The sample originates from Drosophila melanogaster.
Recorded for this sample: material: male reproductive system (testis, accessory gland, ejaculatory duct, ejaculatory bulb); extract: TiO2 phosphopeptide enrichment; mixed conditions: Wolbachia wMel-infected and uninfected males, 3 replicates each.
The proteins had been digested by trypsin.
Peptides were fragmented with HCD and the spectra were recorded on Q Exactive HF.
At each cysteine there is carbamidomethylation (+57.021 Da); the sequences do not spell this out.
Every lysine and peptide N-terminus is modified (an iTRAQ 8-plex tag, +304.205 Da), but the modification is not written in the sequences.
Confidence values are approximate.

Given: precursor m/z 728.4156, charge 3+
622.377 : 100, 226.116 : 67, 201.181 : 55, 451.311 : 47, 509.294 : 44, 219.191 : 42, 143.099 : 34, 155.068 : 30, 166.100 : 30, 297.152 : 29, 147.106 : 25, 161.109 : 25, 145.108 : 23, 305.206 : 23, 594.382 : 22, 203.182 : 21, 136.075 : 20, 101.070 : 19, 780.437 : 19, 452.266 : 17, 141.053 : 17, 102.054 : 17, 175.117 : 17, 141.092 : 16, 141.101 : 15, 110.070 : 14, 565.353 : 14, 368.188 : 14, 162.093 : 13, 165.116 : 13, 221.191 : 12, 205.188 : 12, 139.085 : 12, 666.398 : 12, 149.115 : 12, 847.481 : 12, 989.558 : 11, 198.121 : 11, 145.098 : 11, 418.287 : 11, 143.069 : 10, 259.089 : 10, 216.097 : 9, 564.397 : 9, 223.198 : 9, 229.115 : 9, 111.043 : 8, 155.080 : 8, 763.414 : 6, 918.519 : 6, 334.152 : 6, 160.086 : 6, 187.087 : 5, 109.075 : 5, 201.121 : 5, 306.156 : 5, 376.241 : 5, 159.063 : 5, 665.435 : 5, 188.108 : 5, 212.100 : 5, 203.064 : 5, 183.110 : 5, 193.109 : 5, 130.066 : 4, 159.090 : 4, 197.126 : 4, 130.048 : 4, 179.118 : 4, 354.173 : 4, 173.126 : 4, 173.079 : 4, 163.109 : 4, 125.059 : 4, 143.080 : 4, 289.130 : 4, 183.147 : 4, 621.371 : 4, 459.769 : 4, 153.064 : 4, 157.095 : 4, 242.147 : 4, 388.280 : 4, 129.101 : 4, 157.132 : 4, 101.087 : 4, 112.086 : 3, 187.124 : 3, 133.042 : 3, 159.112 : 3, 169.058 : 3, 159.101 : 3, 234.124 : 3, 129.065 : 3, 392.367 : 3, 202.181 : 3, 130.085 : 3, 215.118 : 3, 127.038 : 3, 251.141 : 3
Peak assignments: y1 +K 451.311; y2 +N 565.353; y3 +T 666.398; y4 +N 780.437; b2 +FG 509.294; b3 +I 622.377; b5 +PQ 847.481; b6 +A 918.519; b7 +A 989.558; y4-NH3 763.414; a3 594.382; internal-PQA 297.152; internal-PQAA 368.188; immonium Q 101.070; intact tag 305.206
Likeliest peptide: FGIPQAAIDSVNTNK
Confidence: 99%
Modifications: only the fixed ones
Formula: C83[13C]14H159N25[15N]2O29
Calculated monoisotopic mass: 2182.2207 Da
Mass error: +1.9 ppm
Matched intensity: 30%
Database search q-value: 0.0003
Protein match: Probable isocitrate dehydrogenase [NAD] subunit alpha, mitochondrial (Idh3a, Q9VWH4)
Residues: 94-108
Precursor neutral mass: 2182.225 Da
Residues whose order the peaks leave open: F1-G2, P4-Q5, I8-V11